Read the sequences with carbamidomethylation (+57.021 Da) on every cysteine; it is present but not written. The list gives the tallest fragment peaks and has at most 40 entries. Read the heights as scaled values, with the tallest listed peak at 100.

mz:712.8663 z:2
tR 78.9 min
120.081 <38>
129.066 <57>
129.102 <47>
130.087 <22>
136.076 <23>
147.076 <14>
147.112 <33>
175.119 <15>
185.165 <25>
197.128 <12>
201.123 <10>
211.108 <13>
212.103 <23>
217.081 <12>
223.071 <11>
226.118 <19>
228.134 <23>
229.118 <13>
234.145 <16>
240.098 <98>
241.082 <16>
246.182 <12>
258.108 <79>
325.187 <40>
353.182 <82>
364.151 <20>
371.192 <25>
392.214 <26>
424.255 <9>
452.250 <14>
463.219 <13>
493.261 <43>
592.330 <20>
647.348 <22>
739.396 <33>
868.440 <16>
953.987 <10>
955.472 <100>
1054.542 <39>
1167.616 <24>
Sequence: EQLVSEFVTSASK
Confidence: very strong, 99%
Mods: none; Calculated mass: 1423.7195 Da; Mass error: -1.0 ppm
Annotated peaks:
ion	m/z
F immonium	120.081
y1-18	129.102
y1-17	130.087
y1	147.112
int(VT)	201.123
int(SE)	217.081
y2	234.145
b2-18	240.098
b2-17	241.082
b2	258.108
b3-18	353.182
int(SEF)	364.151
b3	371.192
y4	392.214
b4-18	452.250
int(VSEF)	463.219
y5	493.261
y6	592.330
y7	739.396
y8	868.440
y9	955.472
y10	1054.542
y11	1167.616

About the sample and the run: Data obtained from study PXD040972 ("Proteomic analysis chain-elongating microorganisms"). Recorded for this sample: organism: Clostridium kluyveri-dominated enrichment culture; material: cell pellet; medium: mineral medium. Proteolysis: trypsin. Fragmentation: HCD; instrument: Q Exactive.